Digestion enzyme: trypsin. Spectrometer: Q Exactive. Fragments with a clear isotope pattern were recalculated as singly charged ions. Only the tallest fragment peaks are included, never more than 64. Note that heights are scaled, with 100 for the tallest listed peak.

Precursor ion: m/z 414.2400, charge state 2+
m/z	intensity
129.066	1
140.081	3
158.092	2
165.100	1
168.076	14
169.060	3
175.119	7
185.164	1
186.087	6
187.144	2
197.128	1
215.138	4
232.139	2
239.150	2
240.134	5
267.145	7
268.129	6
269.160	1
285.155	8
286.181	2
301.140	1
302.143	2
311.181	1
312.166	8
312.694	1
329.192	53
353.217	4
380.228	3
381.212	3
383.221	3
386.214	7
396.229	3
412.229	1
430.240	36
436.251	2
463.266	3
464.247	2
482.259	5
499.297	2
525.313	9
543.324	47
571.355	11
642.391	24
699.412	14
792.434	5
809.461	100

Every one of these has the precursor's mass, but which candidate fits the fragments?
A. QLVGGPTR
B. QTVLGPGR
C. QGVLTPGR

Candidate C, QGVLTPGR.

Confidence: confident
Ion assignments: 158.092: a2, 168.076: b2-H2O, 169.060: b2-NH3, 175.119: y1, 186.087: b2, 187.144: int LT-CO, 197.128: int LT-H2O, 215.138: int LT, 232.139: y2, 267.145: b3-H2O, 268.129: b3-NH3, 285.155: b3, 311.181: y3-H2O, 312.166: y3-NH3, 312.694: y6-H2O++, 329.192: y3, 380.228: b4-H2O, 381.212: b4-NH3, 412.229: y4-H2O, 430.240: y4, 482.259: b5-NH3, 525.313: y5-H2O, 543.324: y5, 642.391: y6, 699.412: y7